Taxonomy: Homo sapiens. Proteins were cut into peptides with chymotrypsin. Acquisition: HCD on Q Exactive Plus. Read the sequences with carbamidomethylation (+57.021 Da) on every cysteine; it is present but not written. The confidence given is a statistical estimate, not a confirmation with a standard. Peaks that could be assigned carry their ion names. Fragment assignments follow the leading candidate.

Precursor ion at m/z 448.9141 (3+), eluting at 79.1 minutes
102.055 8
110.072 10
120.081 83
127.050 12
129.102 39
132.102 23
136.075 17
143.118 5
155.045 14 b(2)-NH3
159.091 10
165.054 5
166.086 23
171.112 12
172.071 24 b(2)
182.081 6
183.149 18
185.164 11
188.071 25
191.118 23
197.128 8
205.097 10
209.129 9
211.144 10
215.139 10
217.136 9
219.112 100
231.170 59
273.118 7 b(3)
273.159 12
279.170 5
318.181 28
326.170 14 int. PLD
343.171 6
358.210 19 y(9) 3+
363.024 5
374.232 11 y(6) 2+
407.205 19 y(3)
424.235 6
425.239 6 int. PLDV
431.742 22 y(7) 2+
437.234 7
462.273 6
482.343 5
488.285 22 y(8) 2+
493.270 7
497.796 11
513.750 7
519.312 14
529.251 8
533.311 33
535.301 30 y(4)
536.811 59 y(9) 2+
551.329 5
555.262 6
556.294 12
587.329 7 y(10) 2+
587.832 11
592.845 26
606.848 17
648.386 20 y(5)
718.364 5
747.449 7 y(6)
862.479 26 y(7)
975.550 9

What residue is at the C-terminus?
Methionine (M).

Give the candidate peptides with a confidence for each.
GNTPLDVIKTRM [99%]